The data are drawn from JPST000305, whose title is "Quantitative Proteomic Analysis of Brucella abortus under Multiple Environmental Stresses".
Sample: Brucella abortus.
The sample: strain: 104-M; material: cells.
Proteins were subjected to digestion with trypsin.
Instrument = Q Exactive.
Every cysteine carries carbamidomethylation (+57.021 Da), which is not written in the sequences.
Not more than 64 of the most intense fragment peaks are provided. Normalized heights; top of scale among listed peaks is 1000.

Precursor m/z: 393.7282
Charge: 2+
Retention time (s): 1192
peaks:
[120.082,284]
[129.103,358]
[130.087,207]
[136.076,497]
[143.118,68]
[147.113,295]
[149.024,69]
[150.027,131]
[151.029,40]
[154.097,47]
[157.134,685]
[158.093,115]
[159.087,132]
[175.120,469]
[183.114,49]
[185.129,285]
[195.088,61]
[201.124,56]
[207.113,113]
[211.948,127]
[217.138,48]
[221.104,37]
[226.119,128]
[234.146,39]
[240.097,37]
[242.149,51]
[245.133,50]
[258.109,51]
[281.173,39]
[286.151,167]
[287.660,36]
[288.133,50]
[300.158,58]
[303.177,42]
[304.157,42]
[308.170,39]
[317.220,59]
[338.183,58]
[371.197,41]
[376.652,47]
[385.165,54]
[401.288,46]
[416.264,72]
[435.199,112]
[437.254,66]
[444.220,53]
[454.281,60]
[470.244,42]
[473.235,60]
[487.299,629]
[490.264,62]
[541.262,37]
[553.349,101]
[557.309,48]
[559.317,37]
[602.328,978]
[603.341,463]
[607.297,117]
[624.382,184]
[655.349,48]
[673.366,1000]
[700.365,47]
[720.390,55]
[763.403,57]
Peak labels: {"673.366": "y6", "602.328": "y5", "157.134": "a2", "487.299": "y4", "175.120": "y1", "185.129": "b2", "286.151": "y2-NH3", "158.093": "y1-NH3", "416.264": "y3", "300.158": "b3", "258.109": "int(ADA)", "242.149": "int(IQ)", "655.349": "y6-H2O", "303.177": "y2", "371.197": "b4"}
Top candidate: IADAIQR, very high
Modifications: none | Error: +2.9 ppm | Share of listed intensity explained: 49% | Bond coverage: 6 of 6 | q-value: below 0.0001 | Taxon: Brucella abortus | Observed mass: 785.442 Da | Order not shown by the fragments: none